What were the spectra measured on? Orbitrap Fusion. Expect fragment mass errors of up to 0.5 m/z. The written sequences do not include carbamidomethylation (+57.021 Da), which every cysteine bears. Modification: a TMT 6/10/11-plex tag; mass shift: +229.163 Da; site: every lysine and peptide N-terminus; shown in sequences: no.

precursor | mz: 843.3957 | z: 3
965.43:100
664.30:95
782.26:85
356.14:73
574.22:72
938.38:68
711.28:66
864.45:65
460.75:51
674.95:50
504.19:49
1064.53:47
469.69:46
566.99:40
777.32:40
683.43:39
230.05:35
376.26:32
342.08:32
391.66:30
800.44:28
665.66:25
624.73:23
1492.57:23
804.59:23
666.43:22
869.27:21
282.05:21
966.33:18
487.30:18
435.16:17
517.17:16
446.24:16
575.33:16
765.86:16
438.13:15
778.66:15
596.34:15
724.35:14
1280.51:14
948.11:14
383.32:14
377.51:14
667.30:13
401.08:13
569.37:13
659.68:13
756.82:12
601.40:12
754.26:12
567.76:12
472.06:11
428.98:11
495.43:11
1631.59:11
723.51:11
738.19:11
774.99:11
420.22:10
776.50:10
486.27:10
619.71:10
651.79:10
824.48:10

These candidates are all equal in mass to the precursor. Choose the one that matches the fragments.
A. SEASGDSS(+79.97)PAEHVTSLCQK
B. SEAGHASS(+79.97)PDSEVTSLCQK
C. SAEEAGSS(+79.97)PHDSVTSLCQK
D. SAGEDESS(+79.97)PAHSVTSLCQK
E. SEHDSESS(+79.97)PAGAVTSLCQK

Candidate B. Per candidate, the matched b and y ions number 13 for A, 20 for B, 9 for C, 9 for D and 10 for E.

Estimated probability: 95%
Peak labels:
356.14  b5²⁺
376.26  y1
391.66  b6²⁺
435.16  b7²⁺
446.24  b2
469.69  b8-H3PO4²⁺
486.27  y2-H2O
487.30  y2-NH3
504.19  y2
517.17  b3
566.99  b9²⁺
574.22  b4
575.33  b4 13C
619.71  b11-H3PO4²⁺ or y15-H3PO4³⁺
624.73  b10²⁺
664.30  y3
711.28  b5
777.32  y4
782.26  b13²⁺ or b6
864.45  y5
869.27  b7
938.38  b8-H3PO4
965.43  y6
966.33  y6 13C
1064.53  y7
1280.51  y9
1492.57  y11